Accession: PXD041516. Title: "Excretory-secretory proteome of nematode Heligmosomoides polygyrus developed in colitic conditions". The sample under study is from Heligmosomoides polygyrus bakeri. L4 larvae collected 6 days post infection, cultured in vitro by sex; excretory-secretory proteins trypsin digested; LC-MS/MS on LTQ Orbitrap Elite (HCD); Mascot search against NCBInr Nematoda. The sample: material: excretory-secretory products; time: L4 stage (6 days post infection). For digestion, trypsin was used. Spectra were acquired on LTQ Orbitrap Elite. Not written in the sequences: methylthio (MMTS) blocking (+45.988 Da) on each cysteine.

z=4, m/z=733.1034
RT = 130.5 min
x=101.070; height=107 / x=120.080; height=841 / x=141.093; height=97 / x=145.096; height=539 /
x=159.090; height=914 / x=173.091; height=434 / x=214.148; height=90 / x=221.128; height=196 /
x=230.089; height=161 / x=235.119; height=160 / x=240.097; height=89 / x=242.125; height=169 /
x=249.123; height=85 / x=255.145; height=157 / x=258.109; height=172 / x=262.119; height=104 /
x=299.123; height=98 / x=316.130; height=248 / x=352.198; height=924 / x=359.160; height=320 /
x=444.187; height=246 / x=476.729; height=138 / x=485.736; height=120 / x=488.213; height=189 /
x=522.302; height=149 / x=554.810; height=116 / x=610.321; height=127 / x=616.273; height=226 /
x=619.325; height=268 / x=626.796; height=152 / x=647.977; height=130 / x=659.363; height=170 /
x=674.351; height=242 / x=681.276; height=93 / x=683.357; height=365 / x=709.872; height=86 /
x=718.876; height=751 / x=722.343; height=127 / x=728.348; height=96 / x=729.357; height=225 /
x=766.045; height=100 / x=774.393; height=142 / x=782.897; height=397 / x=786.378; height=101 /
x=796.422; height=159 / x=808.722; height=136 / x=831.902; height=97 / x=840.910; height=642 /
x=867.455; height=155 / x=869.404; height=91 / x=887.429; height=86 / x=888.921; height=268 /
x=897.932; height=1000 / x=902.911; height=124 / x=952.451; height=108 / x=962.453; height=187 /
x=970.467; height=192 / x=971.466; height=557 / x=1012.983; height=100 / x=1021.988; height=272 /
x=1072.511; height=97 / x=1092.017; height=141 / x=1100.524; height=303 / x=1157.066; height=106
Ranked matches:
1) TAWEQLGTTFNDEAQQ(+0.98)QLAHHGLPHV (leaning, 65%)
2) TAWEQLGTTFNDEAQQQ(+0.98)LAHHGLPHV (doubtful, 25%)
3) TAWEQLGTTFNDEAQ(+0.98)QQLAHHGLPHV (doubtful, 10%)
Protein match: GLOBIN domain-containing protein (HPBE_LOCUS8958, A0A183FNA3)
Position in protein: 151-176
Peak identities (top candidate):
mz,ion
101.070,Imm-Q
120.080,Imm-F
145.096,a(2)
159.090,Imm-W
173.091,b(2)
221.128,int(TF-CO)
235.119,int(PH)
240.097,int(EQ-H2O)
249.123,int(TF)
255.145,y(2)
258.109,int(EQ)
262.119,int(FN)
316.130,int(WE)
352.198,y(3)
444.187,int(WEQ)
488.213,b(4)
522.302,y(5)
554.810,y(10)^2+
616.273,b(5)
619.325,y(11)^2+
647.977,y(17)^3+
659.363,y(6)
683.357,y(12)^2+
718.876,y(13)^2+
729.357,b(6)
774.393,y(14)-H2O^2+
786.378,b(7)
796.422,y(7)
831.902,y(15)-H2O^2+
840.910,y(15)^2+
867.455,y(8)
887.429,b(8)
888.921,y(16)-H2O^2+
897.932,y(16)^2+
962.453,y(17)-H2O^2+
970.467,b(9)-H2O
971.466,y(17)^2+
1012.983,y(18)-H2O^2+
1021.988,y(18)^2+
1072.511,y(19)^2+
1092.017,y(20)-H2O^2+